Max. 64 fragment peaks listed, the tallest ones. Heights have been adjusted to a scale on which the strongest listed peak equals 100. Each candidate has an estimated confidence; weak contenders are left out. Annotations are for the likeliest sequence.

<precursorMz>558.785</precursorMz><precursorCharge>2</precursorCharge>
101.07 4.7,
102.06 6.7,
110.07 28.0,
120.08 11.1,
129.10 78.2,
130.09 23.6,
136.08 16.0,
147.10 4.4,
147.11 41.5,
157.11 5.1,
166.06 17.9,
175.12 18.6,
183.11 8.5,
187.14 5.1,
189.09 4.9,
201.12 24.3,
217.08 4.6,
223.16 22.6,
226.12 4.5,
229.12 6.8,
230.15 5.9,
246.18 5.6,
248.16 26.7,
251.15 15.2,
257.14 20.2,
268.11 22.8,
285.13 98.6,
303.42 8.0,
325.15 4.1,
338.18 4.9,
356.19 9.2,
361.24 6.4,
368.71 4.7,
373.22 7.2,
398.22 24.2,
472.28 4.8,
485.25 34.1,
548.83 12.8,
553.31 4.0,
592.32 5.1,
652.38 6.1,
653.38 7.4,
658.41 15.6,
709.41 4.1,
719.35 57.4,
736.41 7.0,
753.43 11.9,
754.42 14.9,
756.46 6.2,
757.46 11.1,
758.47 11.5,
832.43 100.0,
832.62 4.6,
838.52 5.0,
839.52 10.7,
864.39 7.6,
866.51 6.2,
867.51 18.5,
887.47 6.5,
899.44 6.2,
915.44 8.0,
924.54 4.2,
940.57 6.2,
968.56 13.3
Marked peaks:
m/z 175.12: y1
m/z 373.22: y3
m/z 472.28: y4
m/z 719.35: y6
m/z 832.43: y7
m/z 485.25: y8(2+)
m/z 285.13: b2
m/z 398.22: b3
m/z 157.11: y1-H2O
m/z 356.19: y3-NH3
m/z 257.14: a2
m/z 223.16: int HL-CO
m/z 251.15: int HL
m/z 110.07: imm H
m/z 120.08: imm F
Call: FHLC(+57.02)SVPTR
Estimated probability: 0.99
Chemical formula: C49H77N15O13S
Matched intensity: 45%
Backbone bonds with an ion: 6 of 8
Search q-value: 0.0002
Source protein: AP-2 complex subunit alpha-2 (AP2A2, O94973)
Measured neutral mass: 1115.555 Da
Order not fixed by the main ion series: C4-S5, P7-T8

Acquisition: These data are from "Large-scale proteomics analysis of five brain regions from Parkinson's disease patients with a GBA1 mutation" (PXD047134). Material from Homo sapiens was analysed. Sample details: material: brain tissue; clinical group: idiopathic Parkinson's disease. enzyme=trypsin. Instrument used: Q Exactive HF. Fragmentation used: HCD.